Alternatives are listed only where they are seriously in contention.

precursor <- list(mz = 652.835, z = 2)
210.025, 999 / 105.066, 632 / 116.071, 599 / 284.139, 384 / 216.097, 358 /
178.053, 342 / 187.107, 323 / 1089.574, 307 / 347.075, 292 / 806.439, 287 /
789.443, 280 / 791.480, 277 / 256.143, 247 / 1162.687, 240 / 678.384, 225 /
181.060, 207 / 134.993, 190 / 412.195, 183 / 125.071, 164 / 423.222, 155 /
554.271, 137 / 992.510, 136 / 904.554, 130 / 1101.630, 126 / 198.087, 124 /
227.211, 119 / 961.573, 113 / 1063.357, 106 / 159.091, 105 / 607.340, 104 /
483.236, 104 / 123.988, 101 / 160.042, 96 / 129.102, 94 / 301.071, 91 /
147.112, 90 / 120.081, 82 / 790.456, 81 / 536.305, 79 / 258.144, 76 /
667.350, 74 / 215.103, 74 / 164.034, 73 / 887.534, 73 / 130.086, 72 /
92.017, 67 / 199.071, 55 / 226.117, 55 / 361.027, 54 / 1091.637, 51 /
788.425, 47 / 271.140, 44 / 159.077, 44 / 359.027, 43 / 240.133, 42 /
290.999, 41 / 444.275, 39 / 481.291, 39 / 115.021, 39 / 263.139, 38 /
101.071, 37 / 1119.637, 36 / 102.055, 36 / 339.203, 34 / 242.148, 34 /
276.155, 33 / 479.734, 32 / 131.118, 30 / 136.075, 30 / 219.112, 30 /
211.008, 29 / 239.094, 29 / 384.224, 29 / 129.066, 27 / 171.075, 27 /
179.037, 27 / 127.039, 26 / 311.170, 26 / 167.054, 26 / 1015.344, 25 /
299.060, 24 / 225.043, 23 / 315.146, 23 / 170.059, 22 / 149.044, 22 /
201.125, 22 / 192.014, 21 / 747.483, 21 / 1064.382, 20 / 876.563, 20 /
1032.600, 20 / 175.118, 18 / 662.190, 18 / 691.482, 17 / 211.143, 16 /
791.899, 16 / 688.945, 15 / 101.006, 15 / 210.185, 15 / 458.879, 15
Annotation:
147.112 y1
276.155 y2
423.222 y3
536.305 y4
607.340 y5
678.384 y6
806.439 y7
992.510 y8
1089.574 y9
216.097 b2
129.102 y1-H2O
130.086 y1-NH3
258.144 y2-H2O
788.425 y7-H2O
198.087 b2-H2O
199.071 b2-NH3
271.140 internal QAA
384.224 internal QAAL
412.195 internal QPW
483.236 internal PWQA
554.271 internal PWQAA
667.350 internal PWQAAL
101.071 imm. Q
102.055 imm. E
120.081 imm. F
159.091 imm. W
Potential peptides: {"SQPWQAALFEK": "99%"}
Modifications: none | Molecular formula: C61H89N15O17 | Intensity explained: 28% | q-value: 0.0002 | Protein: Kallikrein-11 (KLK11, Q9UBX7) | Taxon: Homo sapiens | Termini: one end was not made by the enzyme

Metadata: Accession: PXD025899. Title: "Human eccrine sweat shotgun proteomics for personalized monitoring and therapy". The specimen is from Homo sapiens. Conditions of this sample: material: eccrine sweat; clinical group: healthy. The digesting enzyme was trypsin. Spectra were acquired on Q Exactive Plus. Note that fragments of known charge are reported as if singly charged.